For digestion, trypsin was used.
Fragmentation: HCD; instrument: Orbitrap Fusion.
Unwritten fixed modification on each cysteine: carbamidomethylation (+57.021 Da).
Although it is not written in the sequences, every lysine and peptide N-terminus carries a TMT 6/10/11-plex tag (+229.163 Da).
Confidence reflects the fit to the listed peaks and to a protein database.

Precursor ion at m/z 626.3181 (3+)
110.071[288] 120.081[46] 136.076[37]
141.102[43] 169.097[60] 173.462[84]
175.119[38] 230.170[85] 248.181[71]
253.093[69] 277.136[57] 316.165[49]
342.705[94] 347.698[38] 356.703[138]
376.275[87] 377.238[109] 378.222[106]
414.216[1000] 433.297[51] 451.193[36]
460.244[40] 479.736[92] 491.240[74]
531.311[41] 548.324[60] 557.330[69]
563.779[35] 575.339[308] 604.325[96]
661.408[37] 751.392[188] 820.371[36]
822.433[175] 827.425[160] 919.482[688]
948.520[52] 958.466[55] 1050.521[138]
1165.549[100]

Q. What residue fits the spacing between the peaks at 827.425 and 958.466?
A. Difference 131.041, in line with methionine (M) (residue mass 131.040).

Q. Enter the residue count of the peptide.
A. The peptide is 14 residues long.

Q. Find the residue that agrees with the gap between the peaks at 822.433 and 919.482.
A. Here the gap is 97.049, a match for proline (P) with its residue mass of 97.053.

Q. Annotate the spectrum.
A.
imm(H)	110.071
imm(F)	120.081
internal PA-CO	141.102
internal PA	169.097
y1	175.119
intact tag	230.170
internal HD	253.093
internal PAF	316.165
b4-H2O²⁺	347.698
b4²⁺	356.703
b1	377.238
b5²⁺	414.216
internal PTHD	451.193
y8²⁺	460.244
b6²⁺	479.736
y4	491.240
b3-H2O	557.330
b8²⁺	563.779
b3	575.339
y5	604.325
y6	751.392
y7	822.433
b5	827.425
y8	919.482
b6	958.466
y9	1050.521
y10	1165.549

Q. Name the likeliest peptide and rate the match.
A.
- FPTHDMPAFIQMGR, confident

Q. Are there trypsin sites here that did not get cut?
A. None present.

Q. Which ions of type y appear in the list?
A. y1, y4, y5, y6, y7, y8, y9 and y10.